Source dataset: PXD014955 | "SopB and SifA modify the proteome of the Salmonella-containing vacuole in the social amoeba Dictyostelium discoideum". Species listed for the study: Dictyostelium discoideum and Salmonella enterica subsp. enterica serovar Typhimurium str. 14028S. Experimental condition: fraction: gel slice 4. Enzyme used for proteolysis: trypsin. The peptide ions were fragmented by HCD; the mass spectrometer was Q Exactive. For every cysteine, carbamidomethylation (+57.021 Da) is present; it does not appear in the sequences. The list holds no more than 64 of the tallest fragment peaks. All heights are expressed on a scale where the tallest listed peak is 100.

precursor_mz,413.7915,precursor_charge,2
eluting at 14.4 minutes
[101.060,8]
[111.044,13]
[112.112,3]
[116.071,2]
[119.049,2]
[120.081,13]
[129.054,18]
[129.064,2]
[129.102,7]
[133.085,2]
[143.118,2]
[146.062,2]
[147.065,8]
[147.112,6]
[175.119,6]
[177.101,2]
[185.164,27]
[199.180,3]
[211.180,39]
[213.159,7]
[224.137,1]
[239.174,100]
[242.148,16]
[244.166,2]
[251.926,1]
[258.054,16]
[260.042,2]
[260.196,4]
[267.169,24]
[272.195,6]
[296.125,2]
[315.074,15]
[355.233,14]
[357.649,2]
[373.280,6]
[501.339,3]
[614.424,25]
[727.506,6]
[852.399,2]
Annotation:
185.16  a2+
614.42  y5+
355.23  int. ILQ
213.16  b2+
129.10  y1-H2O+
147.11  y1+
727.51  y6+
373.28  y3+
260.20  y2+
501.34  y4+
Candidate: VILQLLK
Confidence in the match: 0.75
Next best: VLIQLIK [0.25]
The I/L forms fit the peaks equally well.
Observed mass: 825.568 Da